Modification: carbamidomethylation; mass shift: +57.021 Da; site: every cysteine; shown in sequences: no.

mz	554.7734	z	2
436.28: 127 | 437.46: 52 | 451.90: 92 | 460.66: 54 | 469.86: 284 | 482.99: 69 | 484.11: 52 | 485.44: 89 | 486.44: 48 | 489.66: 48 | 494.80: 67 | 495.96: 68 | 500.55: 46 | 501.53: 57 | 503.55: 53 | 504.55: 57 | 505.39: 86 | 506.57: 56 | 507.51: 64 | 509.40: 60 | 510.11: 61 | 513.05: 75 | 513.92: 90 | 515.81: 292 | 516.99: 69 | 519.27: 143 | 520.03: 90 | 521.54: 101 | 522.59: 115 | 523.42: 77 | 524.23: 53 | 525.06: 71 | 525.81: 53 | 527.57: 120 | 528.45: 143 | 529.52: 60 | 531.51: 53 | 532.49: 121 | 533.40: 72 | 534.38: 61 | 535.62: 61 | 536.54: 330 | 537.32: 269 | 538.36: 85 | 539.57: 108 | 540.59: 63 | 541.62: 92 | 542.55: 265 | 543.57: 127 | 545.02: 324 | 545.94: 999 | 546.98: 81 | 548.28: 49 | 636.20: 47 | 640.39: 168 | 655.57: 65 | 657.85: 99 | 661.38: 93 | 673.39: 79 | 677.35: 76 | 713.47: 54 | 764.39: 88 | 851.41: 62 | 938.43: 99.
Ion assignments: {"y3 +NM[+15.9949]R": 436.28, "y5 +QL": 677.35, "y6 +S": 764.39, "y7 +S": 851.41, "y8 +S": 938.43, "y8 2+": 469.86, "y9 2+ +A": 505.39, "b7": 673.39, "p-H2O 2+": 545.94, "y3 13C": 437.46}
Sequences that fit:
* VASSSQLNM[+15.9949]R	confident
Chemical formula: C43H77N15O17S | Theoretical neutral mass: 1107.5343 Da | Precursor mass error: -1.8 ppm | Intensity explained: 27% | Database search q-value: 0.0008 | Neutral mass: 1107.532 Da | Order not fixed by the main ion series: Q6-L7, N8-R10

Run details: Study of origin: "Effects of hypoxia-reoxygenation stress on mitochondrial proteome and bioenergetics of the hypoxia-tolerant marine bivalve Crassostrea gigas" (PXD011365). The origin of the sample is Magallana gigas. Conditions of this sample: material: gill mitochondria; extract: phosphoprotein-enriched mitochondrial proteins. The protease used was trypsin. MS2 resolution: low (0.5 m/z tolerance).